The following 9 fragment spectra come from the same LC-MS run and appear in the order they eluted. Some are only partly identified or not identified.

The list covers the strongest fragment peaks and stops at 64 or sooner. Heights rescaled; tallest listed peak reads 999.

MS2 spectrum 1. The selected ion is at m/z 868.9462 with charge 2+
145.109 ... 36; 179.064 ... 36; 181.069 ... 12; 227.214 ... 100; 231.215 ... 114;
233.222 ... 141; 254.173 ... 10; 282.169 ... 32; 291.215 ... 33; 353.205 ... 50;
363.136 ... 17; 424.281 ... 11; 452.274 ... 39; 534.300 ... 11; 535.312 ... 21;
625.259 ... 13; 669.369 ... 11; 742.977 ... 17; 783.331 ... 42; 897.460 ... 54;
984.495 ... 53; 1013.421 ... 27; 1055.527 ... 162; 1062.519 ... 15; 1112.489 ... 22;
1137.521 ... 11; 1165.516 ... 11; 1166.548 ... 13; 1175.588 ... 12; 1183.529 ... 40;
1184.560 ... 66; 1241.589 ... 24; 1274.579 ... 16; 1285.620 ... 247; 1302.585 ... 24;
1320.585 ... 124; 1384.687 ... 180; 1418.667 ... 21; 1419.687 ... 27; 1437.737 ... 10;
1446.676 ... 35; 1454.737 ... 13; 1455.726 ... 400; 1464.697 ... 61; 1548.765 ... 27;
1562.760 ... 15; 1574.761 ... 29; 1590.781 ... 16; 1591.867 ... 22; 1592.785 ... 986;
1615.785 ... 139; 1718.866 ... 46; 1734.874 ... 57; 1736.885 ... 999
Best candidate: [iTRAQ4plex]-HAVTEASPMLGGEK[iTRAQ4plex] plus a sodium ion in place of a proton (+21.982 Da), site not determined
ID confidence: 90%
Fragment matches:
y1 291.215
y5 669.369
y7 897.460
y8 984.495
y9 1055.527
y11 1285.620
y12 1384.687
y13 1455.726
b1 282.169
b2 353.205
b3 452.274
b13 1446.676
b4-H2O 535.312
a1 254.173
a3 424.281
precursor 1736.885
whole tag 145.109

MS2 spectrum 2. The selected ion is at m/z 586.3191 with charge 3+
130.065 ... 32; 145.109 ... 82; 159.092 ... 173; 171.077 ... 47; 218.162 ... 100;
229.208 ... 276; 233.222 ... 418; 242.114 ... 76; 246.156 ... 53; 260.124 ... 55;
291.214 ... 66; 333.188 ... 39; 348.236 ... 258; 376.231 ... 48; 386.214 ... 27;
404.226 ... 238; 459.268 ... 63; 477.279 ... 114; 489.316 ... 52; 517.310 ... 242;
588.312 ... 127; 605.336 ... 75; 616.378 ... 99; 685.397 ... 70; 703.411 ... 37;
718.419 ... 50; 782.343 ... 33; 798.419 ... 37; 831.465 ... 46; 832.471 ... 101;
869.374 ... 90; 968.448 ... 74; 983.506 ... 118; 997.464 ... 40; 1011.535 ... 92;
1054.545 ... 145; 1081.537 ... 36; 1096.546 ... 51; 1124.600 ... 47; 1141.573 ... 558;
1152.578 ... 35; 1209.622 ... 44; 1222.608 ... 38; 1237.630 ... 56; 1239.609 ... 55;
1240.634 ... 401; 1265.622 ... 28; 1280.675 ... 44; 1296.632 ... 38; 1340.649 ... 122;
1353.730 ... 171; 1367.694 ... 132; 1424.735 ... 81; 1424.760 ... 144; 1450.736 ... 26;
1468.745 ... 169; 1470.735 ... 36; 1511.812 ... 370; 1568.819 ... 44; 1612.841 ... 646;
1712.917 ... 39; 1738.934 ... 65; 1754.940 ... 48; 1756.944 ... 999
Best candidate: none found

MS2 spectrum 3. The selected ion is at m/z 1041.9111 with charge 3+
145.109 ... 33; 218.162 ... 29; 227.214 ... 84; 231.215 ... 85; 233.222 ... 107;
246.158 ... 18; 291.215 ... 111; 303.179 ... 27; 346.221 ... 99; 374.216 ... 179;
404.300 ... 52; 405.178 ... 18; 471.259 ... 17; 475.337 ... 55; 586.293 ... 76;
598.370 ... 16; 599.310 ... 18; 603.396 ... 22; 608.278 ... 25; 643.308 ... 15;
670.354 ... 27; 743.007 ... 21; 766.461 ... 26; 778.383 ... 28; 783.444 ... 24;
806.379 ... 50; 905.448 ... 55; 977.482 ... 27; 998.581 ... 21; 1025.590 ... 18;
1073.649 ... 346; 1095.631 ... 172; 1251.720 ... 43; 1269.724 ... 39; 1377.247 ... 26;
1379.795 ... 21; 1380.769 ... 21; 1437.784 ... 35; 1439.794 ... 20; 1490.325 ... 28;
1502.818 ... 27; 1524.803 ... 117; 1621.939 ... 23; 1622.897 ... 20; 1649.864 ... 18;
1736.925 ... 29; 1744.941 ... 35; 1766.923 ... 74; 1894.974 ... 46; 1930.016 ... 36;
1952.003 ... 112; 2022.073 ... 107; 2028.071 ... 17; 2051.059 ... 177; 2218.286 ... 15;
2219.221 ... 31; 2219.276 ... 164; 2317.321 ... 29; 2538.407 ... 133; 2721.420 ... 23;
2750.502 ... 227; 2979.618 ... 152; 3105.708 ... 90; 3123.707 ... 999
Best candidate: [iTRAQ4plex]-TGAPDGYVPLK[iTRAQ4plex]DLEQGVPPLYQAIK[iTRAQ4plex] and a sodium ion in place of a proton (+21.982 Da), position not fixed by the fragments
ID confidence: 90%
Fragment matches:
y1 291.215
y2 404.300
y3 475.337
y4 603.396
y5 766.461
y8 1073.649
y14 1736.925
y17 2219.276
y20 2538.407
y20++ 1269.724
y22 2750.502
y24++ 1439.794
b1 246.158
b2 303.179
b3 374.216
b4 471.259
b5 586.293
b6 643.308
b7 806.379
b8 905.448
b12 1502.818
b14 1766.923
b15 1894.974
b16 1952.003
b17 2051.059
a1 218.162
a3 346.221
a7 778.383
precursor 3123.707
internal-PLK[iTRAQ4plex]D 598.370
internal-PPLYQA 670.354
whole tag 145.109

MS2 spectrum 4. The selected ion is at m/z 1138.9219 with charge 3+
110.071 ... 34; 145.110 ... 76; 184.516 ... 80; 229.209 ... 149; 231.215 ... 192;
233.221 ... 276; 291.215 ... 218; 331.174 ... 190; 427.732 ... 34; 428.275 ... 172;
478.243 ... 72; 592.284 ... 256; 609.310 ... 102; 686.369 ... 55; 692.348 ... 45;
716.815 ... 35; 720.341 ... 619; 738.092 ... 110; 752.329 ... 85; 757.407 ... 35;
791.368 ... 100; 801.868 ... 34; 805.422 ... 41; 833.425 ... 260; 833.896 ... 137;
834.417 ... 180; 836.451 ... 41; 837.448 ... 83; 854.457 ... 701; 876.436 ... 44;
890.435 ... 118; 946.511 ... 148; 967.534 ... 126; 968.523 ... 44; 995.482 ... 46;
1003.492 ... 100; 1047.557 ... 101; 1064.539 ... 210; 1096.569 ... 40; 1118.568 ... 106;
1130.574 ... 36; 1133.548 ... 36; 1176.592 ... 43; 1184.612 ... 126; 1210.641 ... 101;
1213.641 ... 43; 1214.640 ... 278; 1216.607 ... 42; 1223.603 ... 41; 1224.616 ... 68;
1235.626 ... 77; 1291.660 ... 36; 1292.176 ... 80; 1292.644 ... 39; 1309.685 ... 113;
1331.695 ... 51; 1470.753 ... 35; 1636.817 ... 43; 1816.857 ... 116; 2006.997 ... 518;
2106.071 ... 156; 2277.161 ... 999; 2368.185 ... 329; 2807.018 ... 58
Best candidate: [iTRAQ4plex]-ADFNQILTPGDVDGGIINVVNEIPAGSNHK[iTRAQ4plex] with a sodium ion in place of a proton (+21.982 Da); the site is not settled
ID confidence: 90%
Fragment matches:
y1 291.215
y2 428.275
y5 686.369
y6 757.407
y7 854.457
y7++ 427.732
y8 967.534
y9 1096.569
y10 1210.641
y11 1309.685
y22 2368.185
y22++ 1184.612
y24++ 1291.660
b2 331.174
b3 478.243
b4 592.284
b5 720.341
b6 833.425
b7 946.511
b8 1047.557
b18 2006.997
b19 2106.071
y7-H2O 836.451
y7-NH3 837.448
a5 692.348
Imm-H 110.071
whole tag 145.110

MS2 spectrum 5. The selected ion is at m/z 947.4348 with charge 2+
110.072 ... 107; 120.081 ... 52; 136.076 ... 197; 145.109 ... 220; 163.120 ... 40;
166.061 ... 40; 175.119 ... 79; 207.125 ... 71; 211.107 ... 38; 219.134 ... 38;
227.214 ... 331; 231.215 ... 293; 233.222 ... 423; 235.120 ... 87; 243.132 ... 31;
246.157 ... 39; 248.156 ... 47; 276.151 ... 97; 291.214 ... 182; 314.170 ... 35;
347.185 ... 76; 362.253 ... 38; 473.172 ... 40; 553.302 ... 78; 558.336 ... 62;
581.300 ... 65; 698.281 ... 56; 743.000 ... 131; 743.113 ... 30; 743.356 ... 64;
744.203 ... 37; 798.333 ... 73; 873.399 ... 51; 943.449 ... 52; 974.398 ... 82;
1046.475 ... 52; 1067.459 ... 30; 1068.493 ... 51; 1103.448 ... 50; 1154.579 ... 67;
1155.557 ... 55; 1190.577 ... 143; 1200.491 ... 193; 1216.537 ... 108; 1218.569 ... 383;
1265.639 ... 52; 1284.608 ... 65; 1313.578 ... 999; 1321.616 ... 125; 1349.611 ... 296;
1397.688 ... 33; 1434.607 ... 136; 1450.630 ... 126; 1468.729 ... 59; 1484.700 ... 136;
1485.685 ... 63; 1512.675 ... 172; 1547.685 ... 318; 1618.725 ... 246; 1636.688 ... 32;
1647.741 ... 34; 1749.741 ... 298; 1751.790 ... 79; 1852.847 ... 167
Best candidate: [iTRAQ4plex]-MAPHPLEFEMYYSL and a sodium ion in place of a proton (+21.982 Da), position not fixed by the fragments
ID confidence: 90%
Fragment matches:
y2 219.134
y8 1103.448
y9 1216.537
y10 1313.578
y11 1450.630
y12 1547.685
y13 1618.725
b1 276.151
b2 347.185
b4 581.300
b9 1218.569
b10 1349.611
b11 1512.675
a1 248.156
a4 553.302
a9 1190.577
a10 1321.616
internal-PH-CO 207.125
internal-PH 235.120
Imm-H 110.072
Imm-F 120.081
Imm-Y 136.076
whole tag 145.109

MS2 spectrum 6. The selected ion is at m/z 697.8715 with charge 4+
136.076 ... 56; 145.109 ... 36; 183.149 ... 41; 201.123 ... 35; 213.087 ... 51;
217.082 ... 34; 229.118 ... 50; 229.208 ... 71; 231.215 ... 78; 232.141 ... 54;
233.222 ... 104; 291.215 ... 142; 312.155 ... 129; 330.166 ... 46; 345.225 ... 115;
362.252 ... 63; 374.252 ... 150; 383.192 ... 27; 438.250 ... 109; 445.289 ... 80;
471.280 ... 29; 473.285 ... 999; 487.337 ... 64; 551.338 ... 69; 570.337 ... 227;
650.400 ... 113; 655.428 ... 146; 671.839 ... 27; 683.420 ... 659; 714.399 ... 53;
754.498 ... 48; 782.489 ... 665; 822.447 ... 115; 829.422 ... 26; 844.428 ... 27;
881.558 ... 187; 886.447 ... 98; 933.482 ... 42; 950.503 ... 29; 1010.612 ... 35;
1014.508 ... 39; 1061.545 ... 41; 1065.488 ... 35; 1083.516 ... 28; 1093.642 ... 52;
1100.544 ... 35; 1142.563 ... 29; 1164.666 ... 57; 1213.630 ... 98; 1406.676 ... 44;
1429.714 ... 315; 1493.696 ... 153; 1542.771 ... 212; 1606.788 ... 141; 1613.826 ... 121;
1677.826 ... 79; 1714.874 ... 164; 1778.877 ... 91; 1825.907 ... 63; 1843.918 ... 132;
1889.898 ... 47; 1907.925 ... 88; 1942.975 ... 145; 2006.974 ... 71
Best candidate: [iTRAQ4plex]-SIQPLVVETAISEIQQGDYLM[Oxidation]K[iTRAQ4plex] and a sodium ion in place of a proton (+21.982 Da), position not fixed by the fragments
ID confidence: 90%
Fragment matches:
y1 291.215
y2 438.250
y3 551.338
y4 714.399
y5 829.422
y6 886.447
y7 1014.508
y8 1142.563
y10 1406.676
y11 1493.696
y12 1606.788
y13 1677.826
y14 1778.877
y15 1907.925
y16 2006.974
b1 232.141
b2 345.225
b3 473.285
b4 570.337
b5 683.420
b6 782.489
b7 881.558
y2-CH4SO 374.252
y3-CH4SO 487.337
y4-CH4SO 650.400
y6-CH4SO 822.447
y7-CH4SO 950.503
y11-CH4SO 1429.714
y13-CH4SO 1613.826
y14-CH4SO 1714.874
y15-CH4SO 1843.918
y15-H2O 1889.898
y16-CH4SO 1942.975
y20-H2O++ 1213.630
b9-H2O 1093.642
b10-H2O 1164.666
a3 445.289
a5 655.428
a6 754.498
internal-IS 201.123
internal-VE 229.118
internal-VET-H2O 312.155
internal-VET 330.166
Imm-Y 136.076
whole tag 145.109

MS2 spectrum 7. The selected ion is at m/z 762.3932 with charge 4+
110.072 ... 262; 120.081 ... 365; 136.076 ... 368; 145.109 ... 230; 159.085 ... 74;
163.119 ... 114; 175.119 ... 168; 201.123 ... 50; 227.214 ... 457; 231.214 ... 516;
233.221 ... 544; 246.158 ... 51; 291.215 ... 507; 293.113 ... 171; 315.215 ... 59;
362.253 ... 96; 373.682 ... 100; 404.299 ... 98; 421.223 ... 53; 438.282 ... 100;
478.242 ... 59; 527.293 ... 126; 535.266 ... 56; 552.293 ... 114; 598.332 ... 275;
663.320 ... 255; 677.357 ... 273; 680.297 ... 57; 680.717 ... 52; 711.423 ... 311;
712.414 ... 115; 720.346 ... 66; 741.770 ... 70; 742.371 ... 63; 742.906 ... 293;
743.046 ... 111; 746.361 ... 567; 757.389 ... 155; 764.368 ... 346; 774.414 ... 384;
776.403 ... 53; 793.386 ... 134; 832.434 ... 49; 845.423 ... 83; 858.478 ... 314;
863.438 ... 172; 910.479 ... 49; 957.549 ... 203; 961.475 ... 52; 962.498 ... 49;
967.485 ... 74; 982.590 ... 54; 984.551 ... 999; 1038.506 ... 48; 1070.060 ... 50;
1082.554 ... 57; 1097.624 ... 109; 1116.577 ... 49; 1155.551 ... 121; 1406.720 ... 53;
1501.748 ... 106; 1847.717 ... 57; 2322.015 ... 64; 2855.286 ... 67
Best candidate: [iTRAQ4plex]-FEGGQTVYELLEQN[Deamidated]GHLPLPPYIER picked at isotope +2
ID confidence: 90%
Fragment matches:
y1 175.119
y5 677.357
y6 774.414
y8 984.551
y9 1097.624
y12 1406.720
y14++ 832.434
b2 421.223
b3 478.242
b4 535.266
b5 663.320
b6 764.368
b7 863.438
b9 1155.551
y18-H2O++ 1082.554
b6-H2O 746.361
b7-H2O 845.423
precursor-H2O++++ 757.389
internal-TV 201.123
internal-YE 293.113
Imm-H 110.072
Imm-F 120.081
Imm-Y 136.076
whole tag 145.109

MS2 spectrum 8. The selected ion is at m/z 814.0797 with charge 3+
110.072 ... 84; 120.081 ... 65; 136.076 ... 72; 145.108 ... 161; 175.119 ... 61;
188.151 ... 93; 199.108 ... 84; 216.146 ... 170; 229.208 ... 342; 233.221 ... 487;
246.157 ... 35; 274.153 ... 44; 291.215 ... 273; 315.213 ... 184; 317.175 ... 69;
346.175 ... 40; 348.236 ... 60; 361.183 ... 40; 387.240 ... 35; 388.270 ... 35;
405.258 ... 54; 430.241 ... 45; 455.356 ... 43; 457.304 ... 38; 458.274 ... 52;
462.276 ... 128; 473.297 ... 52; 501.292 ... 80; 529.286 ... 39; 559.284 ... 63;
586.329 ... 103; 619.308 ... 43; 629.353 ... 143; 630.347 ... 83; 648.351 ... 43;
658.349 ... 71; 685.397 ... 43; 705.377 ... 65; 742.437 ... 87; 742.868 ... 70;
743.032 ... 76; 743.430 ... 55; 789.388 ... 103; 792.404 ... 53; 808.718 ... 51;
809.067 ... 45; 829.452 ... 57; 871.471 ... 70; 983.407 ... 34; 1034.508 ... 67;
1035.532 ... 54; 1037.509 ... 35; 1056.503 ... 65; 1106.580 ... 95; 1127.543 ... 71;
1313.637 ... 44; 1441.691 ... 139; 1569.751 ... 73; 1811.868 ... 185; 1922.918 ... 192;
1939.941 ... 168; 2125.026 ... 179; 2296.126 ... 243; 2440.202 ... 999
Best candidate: none found

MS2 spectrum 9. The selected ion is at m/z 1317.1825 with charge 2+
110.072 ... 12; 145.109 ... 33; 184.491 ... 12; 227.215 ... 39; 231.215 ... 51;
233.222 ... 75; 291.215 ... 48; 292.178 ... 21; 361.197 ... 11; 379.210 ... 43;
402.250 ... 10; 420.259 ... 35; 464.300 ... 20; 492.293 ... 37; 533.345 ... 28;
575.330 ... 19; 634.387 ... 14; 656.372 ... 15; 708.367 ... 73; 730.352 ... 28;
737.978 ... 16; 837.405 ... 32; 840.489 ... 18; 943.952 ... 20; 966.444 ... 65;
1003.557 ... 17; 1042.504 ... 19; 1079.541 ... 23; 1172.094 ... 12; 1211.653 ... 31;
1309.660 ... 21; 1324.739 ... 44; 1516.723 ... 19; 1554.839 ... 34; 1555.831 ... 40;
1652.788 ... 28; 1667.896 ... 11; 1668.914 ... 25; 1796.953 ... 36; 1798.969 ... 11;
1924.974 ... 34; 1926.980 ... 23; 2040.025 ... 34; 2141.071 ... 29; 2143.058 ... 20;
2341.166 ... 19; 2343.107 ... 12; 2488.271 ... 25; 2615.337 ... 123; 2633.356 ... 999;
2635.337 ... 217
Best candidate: unknown

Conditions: Sample from Neisseria gonorrhoeae. Conditions of this sample: material: cells; medium: GC agar; time: 20 h growth; extract: whole-cell lysate, tryptic peptides; itraq channels: reference strain ATCC 49226 (114) and three cephalosporin-resistant clinical isolates (115, 116, 117). enzyme=trypsin. The instrument used was Q Exactive.